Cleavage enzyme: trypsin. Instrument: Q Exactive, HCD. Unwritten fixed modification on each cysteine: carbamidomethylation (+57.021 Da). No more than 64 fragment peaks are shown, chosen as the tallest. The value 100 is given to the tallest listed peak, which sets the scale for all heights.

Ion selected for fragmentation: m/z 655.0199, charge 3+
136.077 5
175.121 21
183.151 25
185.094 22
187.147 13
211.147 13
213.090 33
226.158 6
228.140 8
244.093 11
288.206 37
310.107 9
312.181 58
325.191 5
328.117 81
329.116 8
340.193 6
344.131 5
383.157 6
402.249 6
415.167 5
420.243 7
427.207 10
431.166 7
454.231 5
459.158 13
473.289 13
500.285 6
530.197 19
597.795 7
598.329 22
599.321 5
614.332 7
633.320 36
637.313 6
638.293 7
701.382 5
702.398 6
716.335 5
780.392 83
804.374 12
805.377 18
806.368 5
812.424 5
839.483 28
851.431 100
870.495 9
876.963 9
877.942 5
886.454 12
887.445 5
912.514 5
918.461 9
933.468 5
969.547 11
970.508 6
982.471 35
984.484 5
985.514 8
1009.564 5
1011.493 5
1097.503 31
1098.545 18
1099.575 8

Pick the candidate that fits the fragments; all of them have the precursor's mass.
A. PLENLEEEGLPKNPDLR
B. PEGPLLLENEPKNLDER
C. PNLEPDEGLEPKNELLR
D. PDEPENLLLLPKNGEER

Option A.

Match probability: 0.99
Ions assigned:
175.121,y1
183.151,a2
211.147,b2
288.206,y2
340.193,b3
420.243,y7 2+
454.231,b4
500.285,y4
614.332,y5
812.424,y14 2+
839.483,y7
876.963,y15 2+
886.454,b16-NH3 2+
933.468,y16 2+
1009.564,y9